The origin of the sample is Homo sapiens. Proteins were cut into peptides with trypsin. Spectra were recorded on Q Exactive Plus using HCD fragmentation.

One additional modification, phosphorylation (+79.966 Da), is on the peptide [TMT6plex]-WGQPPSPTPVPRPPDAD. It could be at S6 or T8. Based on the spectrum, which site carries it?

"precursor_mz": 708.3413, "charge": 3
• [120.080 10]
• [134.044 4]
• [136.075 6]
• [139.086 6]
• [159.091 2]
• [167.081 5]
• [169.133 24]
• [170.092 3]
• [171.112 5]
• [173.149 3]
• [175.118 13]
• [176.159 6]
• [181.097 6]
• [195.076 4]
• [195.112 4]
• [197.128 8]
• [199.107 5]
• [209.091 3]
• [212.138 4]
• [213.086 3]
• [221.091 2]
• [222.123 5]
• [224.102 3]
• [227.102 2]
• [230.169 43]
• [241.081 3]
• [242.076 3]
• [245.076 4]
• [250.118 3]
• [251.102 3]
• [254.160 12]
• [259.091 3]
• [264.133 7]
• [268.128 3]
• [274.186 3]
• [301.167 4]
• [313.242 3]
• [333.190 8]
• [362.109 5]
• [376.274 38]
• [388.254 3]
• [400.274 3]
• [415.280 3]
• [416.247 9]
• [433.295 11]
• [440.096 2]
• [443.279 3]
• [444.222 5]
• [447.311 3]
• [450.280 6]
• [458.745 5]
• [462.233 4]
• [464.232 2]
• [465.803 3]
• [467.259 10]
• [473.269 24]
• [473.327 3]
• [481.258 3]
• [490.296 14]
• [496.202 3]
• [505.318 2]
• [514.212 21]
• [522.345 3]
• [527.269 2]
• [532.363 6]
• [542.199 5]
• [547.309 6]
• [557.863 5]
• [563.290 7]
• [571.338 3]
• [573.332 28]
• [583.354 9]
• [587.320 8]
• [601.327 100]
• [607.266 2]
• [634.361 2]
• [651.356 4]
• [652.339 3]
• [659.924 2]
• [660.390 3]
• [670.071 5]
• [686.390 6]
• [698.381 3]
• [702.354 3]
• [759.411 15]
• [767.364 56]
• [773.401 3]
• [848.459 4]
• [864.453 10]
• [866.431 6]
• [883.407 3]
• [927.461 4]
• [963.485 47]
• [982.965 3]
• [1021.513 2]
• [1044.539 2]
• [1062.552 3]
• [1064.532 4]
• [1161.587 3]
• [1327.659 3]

The site is S6: [TMT6plex]-WGQPPS[Phospho]PTPVPRPPDAD. The observation of y(10) at 1064.532 and y(11) at 1161.587 is consistent with S6 and inconsistent with T8.

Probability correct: 99%
Ion assignments:
ion	m/z
y(1)	134.044
immonium W	159.091
internal-PV-CO	169.133
internal-PT-CO	171.112
internal-PT-H2O	181.097
internal-PP	195.112
internal-PV	197.128
internal-PT	199.107
internal-PD	213.086
cleaved tag	230.169
internal-PR	254.160
internal-PPS[Phospho]	362.109
a(1)	388.254
b(1)	416.247
internal-PVPR	450.280
b(2)	473.269
y(5)-H2O	496.202
y(5)	514.212
internal-PRPPD	563.290
a(3)	573.332
b(3)	601.327
b(4)	698.381
y(7)	767.364
b(6)-H3PO4	864.453
y(8)	866.431
y(9)	963.485
b(8)-H3PO4	1062.552
y(10)	1064.532
y(11)	1161.587
y(13)-H3PO4	1327.659